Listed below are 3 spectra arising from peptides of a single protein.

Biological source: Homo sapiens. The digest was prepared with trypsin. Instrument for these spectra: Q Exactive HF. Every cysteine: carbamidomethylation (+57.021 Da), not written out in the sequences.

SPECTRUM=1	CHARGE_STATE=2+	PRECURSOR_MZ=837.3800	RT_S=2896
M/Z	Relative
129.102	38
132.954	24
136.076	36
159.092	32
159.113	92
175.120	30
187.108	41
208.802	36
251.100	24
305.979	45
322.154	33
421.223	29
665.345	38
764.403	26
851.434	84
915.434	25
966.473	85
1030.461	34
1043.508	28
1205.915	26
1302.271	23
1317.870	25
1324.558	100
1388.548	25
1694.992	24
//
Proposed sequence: VSVDNEDSYMLVM(+15.99)R - 0.99
Ion assignments: [(136.08, "imm. Y"), (159.11, "a2"), (175.12, "y1"), (187.11, "b2"), (322.15, "y2"), (421.22, "y3"), (665.35, "y5"), (915.43, "y7"), (966.47, "y8-CH4SO"), (1030.46, "y8")]

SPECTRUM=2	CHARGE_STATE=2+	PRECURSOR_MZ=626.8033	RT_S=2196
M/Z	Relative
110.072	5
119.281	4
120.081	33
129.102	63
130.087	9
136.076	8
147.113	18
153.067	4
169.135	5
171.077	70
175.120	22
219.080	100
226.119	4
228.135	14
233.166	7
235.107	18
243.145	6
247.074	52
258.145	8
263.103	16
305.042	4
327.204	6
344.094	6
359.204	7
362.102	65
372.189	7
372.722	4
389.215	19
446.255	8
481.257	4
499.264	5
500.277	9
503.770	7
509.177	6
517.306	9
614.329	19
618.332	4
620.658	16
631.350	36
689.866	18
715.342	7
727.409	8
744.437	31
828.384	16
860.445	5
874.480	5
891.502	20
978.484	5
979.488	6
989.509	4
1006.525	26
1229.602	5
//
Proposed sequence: DMDFLNKNQK - 0.99
Ion assignments: [(120.08, "imm. F"), (129.10, "y1-H2O"), (130.09, "y1-NH3"), (147.11, "y1"), (219.08, "a2"), (228.14, "internal LN"), (235.11, "internal DF-CO"), (243.15, "internal NK"), (247.07, "b2"), (258.15, "y2-NH3"), (263.10, "internal DF"), (344.09, "b3-H2O"), (362.10, "b3"), (372.19, "y3-NH3"), (372.72, "y6^2"), (389.22, "y3"), (446.26, "y7^2"), (500.28, "y4-NH3"), (503.77, "y8^2"), (509.18, "b4"), (517.31, "y4"), (614.33, "y5-NH3"), (631.35, "y5"), (727.41, "y6-NH3"), (744.44, "y6"), (874.48, "y7-NH3"), (891.50, "y7"), (989.51, "y8-NH3"), (1006.53, "y8")]

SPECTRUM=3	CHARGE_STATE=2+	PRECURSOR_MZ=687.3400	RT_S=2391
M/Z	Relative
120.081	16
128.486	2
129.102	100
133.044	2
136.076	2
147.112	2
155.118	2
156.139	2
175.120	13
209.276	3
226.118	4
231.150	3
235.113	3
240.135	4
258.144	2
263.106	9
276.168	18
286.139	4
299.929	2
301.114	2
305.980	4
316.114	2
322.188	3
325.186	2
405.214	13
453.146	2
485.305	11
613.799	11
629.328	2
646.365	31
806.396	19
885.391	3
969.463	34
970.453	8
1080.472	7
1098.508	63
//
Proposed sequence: FKEYCPQVFR - 0.99
Ion assignments: [(120.08, "imm. F"), (133.04, "imm. C(cam)"), (136.08, "imm. Y"), (175.12, "y1"), (226.12, "internal PQ"), (240.14, "internal KE-H2O"), (258.14, "internal KE"), (276.17, "b2"), (322.19, "y2"), (325.19, "internal PQV"), (405.21, "b3"), (453.15, "internal EYC"), (613.80, "y9^2"), (646.37, "y5"), (806.40, "y6"), (969.46, "y7"), (1080.47, "y8-H2O"), (1098.51, "y8")]

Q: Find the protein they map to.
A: Phosphatidylinositol 5-phosphate 4-kinase type-2 gamma (PIP4K2C, Q8TBX8).

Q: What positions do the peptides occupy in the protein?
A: FKEYCPQVFR (100-109), VSVDNEDSYMLVMR (191-204), DMDFLNKNQK (242-251).

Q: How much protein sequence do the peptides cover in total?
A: Sequence coverage is 8% (34 of 421 residues).